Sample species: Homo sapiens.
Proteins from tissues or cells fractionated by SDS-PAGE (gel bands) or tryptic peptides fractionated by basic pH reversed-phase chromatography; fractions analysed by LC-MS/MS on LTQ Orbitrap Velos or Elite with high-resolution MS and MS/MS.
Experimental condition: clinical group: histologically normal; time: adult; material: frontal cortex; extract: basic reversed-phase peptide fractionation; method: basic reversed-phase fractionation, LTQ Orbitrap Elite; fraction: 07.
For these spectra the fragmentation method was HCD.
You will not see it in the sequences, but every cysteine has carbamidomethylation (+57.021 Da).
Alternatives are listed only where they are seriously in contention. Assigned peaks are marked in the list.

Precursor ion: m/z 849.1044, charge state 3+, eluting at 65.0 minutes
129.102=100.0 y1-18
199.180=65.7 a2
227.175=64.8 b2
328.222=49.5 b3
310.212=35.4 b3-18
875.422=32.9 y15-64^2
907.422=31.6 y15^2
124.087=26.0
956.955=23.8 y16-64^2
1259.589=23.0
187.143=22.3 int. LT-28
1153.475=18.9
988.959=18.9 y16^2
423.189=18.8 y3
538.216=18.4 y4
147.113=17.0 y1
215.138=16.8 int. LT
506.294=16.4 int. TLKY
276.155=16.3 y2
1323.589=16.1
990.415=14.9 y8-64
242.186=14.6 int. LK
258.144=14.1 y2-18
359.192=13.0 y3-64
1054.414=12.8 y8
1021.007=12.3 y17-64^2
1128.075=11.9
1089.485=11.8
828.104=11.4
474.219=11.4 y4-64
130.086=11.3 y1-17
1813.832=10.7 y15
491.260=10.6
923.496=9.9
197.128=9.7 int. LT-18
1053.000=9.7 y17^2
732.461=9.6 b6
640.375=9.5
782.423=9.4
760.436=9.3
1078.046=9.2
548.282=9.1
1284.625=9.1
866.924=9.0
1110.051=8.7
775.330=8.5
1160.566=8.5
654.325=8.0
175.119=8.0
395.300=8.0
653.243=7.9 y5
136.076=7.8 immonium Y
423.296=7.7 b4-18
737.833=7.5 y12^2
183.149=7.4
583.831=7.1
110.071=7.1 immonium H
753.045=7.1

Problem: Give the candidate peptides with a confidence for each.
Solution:
  ILTLKYPIEHGIITNWDDM[Oxidation]EK | confident, 99%

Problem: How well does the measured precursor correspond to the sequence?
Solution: Error in ppm: -0.8 (calculated m/z 849.1051).

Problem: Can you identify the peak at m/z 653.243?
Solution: m/z 653.243 is due to y5, that is, the last 5 residues (DDMEK), charge 1+.